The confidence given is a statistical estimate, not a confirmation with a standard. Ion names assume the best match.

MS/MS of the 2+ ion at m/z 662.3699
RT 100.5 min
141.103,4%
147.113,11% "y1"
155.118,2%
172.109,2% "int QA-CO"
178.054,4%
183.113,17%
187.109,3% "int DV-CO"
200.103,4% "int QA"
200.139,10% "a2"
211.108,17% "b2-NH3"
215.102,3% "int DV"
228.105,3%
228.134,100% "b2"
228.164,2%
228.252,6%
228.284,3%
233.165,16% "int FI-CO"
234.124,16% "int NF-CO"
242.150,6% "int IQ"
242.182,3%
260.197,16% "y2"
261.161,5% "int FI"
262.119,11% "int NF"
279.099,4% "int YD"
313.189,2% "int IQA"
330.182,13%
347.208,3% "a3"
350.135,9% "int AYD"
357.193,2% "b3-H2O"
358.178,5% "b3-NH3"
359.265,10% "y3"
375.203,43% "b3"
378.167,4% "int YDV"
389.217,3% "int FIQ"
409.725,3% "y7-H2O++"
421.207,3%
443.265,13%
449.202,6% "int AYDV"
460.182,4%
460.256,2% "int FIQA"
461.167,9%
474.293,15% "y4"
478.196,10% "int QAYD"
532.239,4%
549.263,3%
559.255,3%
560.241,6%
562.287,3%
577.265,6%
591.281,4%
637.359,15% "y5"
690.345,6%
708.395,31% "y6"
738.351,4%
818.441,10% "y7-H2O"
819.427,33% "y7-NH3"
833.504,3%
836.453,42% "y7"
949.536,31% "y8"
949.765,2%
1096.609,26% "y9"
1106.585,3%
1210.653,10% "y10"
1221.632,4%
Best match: INFIQAYDVLK, probability 99%
Molecular formula: C63H98N14O17
Calculated mass: 1322.7234 Da
Share of listed intensity explained: 80%
Backbone bonds with an ion: 10 of 10
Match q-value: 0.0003
Measured neutral mass: 1322.725 Da

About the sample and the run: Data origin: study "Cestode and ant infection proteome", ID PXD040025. Sample source (organism): Temnothorax nylanderi. The proteins underwent trypsin digestion. Instrument: Q Exactive HF; fragmentation: HCD.